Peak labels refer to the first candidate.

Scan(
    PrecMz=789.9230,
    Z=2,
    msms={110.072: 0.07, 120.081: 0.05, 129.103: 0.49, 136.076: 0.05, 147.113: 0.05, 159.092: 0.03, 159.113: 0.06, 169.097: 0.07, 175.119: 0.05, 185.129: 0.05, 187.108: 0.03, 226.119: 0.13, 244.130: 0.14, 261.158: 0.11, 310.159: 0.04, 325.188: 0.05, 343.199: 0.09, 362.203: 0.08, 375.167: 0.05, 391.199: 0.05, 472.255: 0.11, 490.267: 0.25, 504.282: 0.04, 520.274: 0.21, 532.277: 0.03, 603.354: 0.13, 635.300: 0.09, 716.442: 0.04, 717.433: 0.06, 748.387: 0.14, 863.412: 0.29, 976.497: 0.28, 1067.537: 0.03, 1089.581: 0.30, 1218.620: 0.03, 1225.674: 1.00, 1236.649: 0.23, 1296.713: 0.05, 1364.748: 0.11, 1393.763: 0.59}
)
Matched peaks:
147.11 → y1 +K
261.16 → y2 +N
362.20 → y3 +T
520.27 → y5 +GT
635.30 → y6 +D
748.39 → y7 +L
863.41 → y8 +D
976.50 → y9 +I
1089.58 → y10 +L
1236.65 → y11 +F
1364.75 → y12 +K
343.20 → b3 +VDK
490.27 → b4 +F
603.35 → b5 +L
716.44 → b6 +I
129.10 → y1-H2O
244.13 → y2-NH3
325.19 → b3-H2O
472.26 → b4-H2O
187.11 → a2
391.20 → int DKF
504.28 → int DKFL
120.08 → imm. F
Candidate: VDKFLIDLDGTTNK (confident)
Mods: none | Calculated mass: 1577.8301 Da | Species: Sordaria macrospora | Order not fixed by the main ion series: V1-D2, G10-T11

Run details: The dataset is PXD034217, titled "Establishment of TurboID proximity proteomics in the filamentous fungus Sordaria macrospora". The sample material stems from Sordaria macrospora. Sample conditions: material: mycelium; medium: Sordaria Westergaard's medium with 50 nM biotin and 40 mg/L arginine; time: 4 days growth; treatment: biotin boost 10 µM, 30 min; extract: biotin affinity purification (Strep-Tactin). The digesting enzyme was trypsin. Acquisition was done on Q Exactive HF. Fragment m/z values are singly charged equivalents where a charge could be assigned, and as recorded otherwise.